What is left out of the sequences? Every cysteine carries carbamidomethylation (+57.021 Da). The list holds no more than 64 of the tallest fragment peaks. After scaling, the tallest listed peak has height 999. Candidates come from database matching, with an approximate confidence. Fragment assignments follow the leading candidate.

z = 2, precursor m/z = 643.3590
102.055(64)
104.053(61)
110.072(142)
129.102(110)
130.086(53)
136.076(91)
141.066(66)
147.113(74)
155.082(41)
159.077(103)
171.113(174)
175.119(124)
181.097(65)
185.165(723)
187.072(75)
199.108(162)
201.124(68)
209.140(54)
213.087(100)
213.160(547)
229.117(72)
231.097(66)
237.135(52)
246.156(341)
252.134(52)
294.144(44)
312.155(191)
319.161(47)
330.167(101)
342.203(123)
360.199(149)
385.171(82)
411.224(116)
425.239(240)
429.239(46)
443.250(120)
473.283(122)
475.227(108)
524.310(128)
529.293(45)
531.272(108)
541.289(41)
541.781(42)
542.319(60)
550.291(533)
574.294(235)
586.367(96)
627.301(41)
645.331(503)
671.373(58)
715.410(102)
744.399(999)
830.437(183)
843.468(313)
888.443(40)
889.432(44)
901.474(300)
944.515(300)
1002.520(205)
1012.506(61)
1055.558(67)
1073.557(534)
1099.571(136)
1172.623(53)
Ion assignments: y1 (175.119), y2 (246.156), y4 (475.227), y5 (574.294), y6 (645.331), y7 (744.399), y8 (843.468), y9 (944.515), y10 (1073.557), y11 (1172.623), b2 (213.160), b3 (342.203), b4 (443.250), b5 (542.319), y10-H2O (1055.558), b4-H2O (425.239), b5-H2O (524.310), a2 (185.165), int. VA (171.113), int. TV (201.124), int. ET-H2O (213.087), int. VE (229.117), int. ET (231.097), int. VET-H2O (312.155), int. VET (330.167), Imm-E (102.055)
Top hit: IVETVVAVNDAR
Assignment confidence: confident
Modifications: none | Formula: C55H96N16O19 | Precursor mass error: -0.2 ppm | Explained intensity: 62% | Backbone bonds with an ion: 10 of 11 | Precursor neutral mass: 1284.703 Da
Probable co-eluting peptide: GEPTADELIANR/2 at m/z 643.32, with b2 (187.072), y3 (360.199), b4 (385.171), y4 (473.283), y5 (586.367), y6 (715.410), y7 (830.437), y8 (901.474), y9 (1002.520), y10 (1099.571)

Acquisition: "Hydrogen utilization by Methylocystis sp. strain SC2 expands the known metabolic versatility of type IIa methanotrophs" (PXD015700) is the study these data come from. The material is from Methylocystis hydrogenophila. Proteolysis: trypsin. Analysis was carried out on Q Exactive.